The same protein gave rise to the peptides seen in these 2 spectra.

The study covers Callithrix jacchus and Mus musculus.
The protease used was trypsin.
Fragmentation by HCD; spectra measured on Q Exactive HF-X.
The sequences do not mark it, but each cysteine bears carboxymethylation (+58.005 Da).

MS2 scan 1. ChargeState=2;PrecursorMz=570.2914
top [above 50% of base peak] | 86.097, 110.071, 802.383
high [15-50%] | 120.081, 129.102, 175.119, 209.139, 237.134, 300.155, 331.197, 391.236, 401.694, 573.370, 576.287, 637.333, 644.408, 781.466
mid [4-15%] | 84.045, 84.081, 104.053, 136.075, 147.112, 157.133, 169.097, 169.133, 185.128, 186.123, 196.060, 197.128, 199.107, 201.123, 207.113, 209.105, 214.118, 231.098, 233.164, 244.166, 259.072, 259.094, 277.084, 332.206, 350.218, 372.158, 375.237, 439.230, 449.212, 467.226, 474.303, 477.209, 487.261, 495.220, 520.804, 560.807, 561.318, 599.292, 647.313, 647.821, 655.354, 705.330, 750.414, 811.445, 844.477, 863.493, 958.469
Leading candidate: EM(ox)LIGIYER, probability 99%
Peak labels:
86.097: Imm-L/I
637.333: y5
175.119: y1
655.354: b6-H2O
372.158: b3-H2O
259.072: b2-H2O
467.226: y3
750.414: y6
136.075: Imm-Y
104.053: Imm-M
863.493: y7
84.045: Imm-E-H2O
449.212: y3-H2O
277.084: b2

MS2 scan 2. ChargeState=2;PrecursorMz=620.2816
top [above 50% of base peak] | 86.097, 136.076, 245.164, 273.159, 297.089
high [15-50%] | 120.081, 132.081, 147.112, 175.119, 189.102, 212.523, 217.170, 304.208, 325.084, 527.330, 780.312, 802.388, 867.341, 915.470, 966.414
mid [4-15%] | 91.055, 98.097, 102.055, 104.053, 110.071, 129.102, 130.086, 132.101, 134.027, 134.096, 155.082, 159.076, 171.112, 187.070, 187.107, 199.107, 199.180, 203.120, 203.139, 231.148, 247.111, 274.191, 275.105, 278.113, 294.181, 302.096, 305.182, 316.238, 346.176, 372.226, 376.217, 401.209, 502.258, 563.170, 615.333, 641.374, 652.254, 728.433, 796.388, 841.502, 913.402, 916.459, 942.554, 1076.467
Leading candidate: YCICNPGVVR, probability 99%
Peak labels:
86.097: Imm-L/I
136.076: Imm-Y
297.089: a2
802.388: y7
325.084: b2
915.470: y8
527.330: y5
175.119: y1
641.374: y6
274.191: y2

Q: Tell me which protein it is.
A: IQ motif and Sec7 domain ArfGEF 1 (IQSEC1, A0A5F4VVZ0, Callithrix jacchus).

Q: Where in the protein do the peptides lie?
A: YCICNPGVVR (803-812), EMLIGIYER (866-874).

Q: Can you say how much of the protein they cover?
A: The coverage comes to 19 of 1297 residues, or 1%.